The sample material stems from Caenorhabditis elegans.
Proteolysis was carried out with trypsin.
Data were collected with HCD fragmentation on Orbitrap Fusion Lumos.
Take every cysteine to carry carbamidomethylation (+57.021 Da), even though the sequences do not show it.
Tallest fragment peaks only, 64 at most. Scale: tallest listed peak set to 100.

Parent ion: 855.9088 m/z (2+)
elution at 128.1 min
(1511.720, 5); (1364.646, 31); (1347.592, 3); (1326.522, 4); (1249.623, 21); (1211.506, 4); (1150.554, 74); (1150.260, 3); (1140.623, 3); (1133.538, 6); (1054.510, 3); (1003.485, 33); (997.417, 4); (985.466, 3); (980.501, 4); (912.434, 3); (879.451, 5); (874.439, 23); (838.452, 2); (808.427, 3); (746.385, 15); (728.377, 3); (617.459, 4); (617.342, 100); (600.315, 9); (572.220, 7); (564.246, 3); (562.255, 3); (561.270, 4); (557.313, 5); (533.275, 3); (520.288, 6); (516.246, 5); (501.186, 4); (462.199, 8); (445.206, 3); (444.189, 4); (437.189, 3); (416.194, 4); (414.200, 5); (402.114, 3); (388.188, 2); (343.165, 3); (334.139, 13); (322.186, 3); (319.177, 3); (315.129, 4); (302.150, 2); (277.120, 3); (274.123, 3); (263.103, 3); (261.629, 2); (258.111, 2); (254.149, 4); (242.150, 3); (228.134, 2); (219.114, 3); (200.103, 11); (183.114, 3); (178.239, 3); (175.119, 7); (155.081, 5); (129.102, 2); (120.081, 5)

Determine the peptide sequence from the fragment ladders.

The precursor ion (m/z 855.9088, charge 2+) has a neutral mass of 1709.803 Da.

The y-ion series, read from the C-terminus, with a start of 19.018 (water plus a proton):
y1 175.119: +156.101 = R
y2 322.186: +147.067 = F
y4 520.288: +198.102 = tentatively P + T, order unknown
y5 617.342: +97.054 = P
y6 746.385: +129.043 = E
y7 874.439: +128.054 = Q
y8 1003.485: +129.046 = E
y9 1150.554: +147.069 = F
y10 1249.623: +99.069 = V
y11 1364.646: +115.023 = D
y12 1511.720: +147.074 = F
Last y -> MH+ (whole peptide): 199.09 = tentatively A + Q, order unknown

We read the b series from the N-terminus, starting from a proton (1.007):
b ion 200.103: +199.096 = tentatively A + Q, order unknown
b ion 462.199: +262.096 = tentatively D + F, or M + M, order unknown
b ion 561.270: +99.071 = V

Combined: (199.096 Da)FDVFEQEP(198.102 Da)FR. These steps give only the mass of each gap.

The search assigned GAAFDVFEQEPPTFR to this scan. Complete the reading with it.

GAA accounts for the 199.096 gap (calc. 199.096).
PT accounts for the 198.102 gap (calc. 198.100).
Calculated mass 1709.805 Da; observed 1709.803 Da.

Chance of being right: 99%
Assignments:
* 120.081 = F immonium
* 175.119 = y1
* 200.103 = b3
* 219.114 = AF internal
* 258.111 = EQ internal
* 263.103 = FD internal
* 277.120 = FE internal
* 322.186 = y2
* 334.139 = AFD internal
* 444.189 = b5-H2O
* 462.199 = b5
* 520.288 = y4
* 533.275 = a6
* 561.270 = b6
* 600.315 = y5-NH3
* 617.342 = y5
* 728.377 = y6-H2O
* 746.385 = y6
* 874.439 = y7
* 985.466 = y8-H2O
* 1003.485 = y8
* 1133.538 = y9-NH3
* 1150.554 = y9
* 1249.623 = y10
* 1364.646 = y11
* 1511.720 = y12